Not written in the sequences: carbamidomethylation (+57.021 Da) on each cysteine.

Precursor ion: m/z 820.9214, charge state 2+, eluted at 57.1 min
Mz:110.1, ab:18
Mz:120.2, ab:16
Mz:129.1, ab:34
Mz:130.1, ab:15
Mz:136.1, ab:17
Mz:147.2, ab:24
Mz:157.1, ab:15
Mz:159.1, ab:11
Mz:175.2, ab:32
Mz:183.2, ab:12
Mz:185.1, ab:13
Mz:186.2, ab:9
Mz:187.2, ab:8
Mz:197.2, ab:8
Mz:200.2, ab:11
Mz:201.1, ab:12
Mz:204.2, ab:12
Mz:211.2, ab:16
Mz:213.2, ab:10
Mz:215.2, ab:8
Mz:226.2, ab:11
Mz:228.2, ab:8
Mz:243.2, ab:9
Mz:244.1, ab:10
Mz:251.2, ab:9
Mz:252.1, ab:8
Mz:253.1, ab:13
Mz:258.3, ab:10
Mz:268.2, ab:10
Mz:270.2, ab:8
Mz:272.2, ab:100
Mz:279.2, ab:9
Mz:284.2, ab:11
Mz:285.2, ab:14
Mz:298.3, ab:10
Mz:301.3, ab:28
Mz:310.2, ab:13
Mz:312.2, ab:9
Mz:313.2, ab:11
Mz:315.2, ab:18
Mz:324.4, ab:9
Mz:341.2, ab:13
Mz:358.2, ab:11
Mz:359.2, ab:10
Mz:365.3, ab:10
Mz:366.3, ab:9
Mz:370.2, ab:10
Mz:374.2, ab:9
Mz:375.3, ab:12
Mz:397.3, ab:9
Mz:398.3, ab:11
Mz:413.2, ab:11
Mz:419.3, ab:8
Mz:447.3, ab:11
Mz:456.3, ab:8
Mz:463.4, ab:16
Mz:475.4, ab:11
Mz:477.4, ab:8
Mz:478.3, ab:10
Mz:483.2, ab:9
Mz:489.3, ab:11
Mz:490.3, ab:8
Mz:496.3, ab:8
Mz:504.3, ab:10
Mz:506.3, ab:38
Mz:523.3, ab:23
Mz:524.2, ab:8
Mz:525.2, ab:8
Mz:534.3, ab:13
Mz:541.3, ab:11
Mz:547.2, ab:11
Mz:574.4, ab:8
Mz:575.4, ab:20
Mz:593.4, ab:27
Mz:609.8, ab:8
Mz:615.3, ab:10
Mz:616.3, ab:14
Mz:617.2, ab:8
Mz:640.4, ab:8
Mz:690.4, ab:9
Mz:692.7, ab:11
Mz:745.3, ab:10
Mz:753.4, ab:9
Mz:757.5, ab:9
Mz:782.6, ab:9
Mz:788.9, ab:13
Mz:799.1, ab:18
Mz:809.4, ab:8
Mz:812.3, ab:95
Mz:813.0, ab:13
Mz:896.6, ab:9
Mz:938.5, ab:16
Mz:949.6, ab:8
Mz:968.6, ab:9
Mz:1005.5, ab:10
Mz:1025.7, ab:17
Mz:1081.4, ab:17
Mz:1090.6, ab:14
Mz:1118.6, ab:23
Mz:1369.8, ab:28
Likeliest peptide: RNETN(deam)ELFIPPGPR, 0.80 / RN(deam)ETNELFIPPGPR, 0.10
The fragments leave the site open.
Observed mass: 1639.828 Da
Ion assignments (best match): [(120.2, "imm F"), (129.1, "a1"), (157.1, "y1-18"), (175.2, "y1"), (243.2, "a2"), (253.1, "b2-18"), (272.2, "y2"), (312.2, "y3-17"), (483.2, "b4-18"), (506.3, "y5-17"), (523.3, "y5"), (524.2, "y5 M+1"), (616.3, "b5"), (745.3, "b6"), (812.3, "precursor-18(2+)"), (896.6, "y8"), (1005.5, "b8"), (1025.7, "y9"), (1118.6, "b9"), (1369.8, "b12")]

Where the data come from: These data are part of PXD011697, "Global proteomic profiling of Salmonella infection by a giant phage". Experimental condition: organism: Salmonella enterica serovar Typhimurium; material: cells; medium: M9CA medium with glucose. The peptides result from digestion with trypsin. These spectra were measured on Orbitrap Fusion Lumos. Fragment tolerance: 0.5 m/z.